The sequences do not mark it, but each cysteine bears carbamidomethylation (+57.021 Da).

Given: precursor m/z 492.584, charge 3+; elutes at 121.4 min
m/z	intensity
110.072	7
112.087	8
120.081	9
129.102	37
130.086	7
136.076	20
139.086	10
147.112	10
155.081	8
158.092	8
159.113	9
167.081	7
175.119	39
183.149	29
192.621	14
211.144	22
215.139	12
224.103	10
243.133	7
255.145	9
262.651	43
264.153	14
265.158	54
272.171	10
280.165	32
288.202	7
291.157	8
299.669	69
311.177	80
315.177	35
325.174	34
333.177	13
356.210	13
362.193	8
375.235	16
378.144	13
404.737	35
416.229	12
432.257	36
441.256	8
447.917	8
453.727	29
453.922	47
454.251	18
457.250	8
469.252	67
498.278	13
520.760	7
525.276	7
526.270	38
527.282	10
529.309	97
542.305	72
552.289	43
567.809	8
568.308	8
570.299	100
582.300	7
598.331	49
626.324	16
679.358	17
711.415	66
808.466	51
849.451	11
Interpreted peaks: y1 +R = 175.119, y2 +L = 288.202, y3 +S = 375.235, y4 +G = 432.257, y5 +P = 529.309, y5^2 = 265.158, y8^2 +PLS[Phospho] = 453.727, b3 +RAS = 315.177, b3^2 = 158.092, b5 +PG = 469.252, b6 +T = 570.299, y6-H3PO4 = 598.331, y6-H3PO4^2 = 299.669, y7-H3PO4 = 711.415, y7-H3PO4^2 = 356.210, y8-H3PO4 = 808.466, y8-H3PO4^2 = 404.737, b6-H2O = 552.289, b7-H2O^2 = 325.174, b9-H3PO4 = 849.451, a5 = 441.256, a6 = 542.305, internal PG = 155.081, internal PL-CO = 183.149, internal PL = 211.144, internal PLS[Phospho] = 378.144, Imm-R-NH3 = 112.087
Top candidate: RASPGTPLS[Phospho]PGSLR
Confidence: 0.99
Lower-ranked matches: none found
Mods: phosphorylation on S9
Monoisotopic mass: 1474.7293 Da
Intensity explained: 63%
Cleavages seen: 8 of 13
Protein: Solute carrier organic anion transporter family member 4A1 (SLCO4A1, Q96BD0)
Residues the ladder does not order: R1-S3, P4-G5, P7-S9

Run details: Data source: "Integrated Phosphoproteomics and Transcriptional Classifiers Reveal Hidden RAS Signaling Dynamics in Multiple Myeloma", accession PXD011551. This sample is of Homo sapiens origin. Cells lysed in guanidine HCl, trypsin digested, desalted on C18, phosphopeptides enriched by Fe3+-IMAC; nanoLC 3.5 h gradient on C18, Q Exactive Plus, data-dependent HCD, label-free. The peptides result from digestion with trypsin. Instrument used: Q Exactive Plus. Fragmentation used: HCD.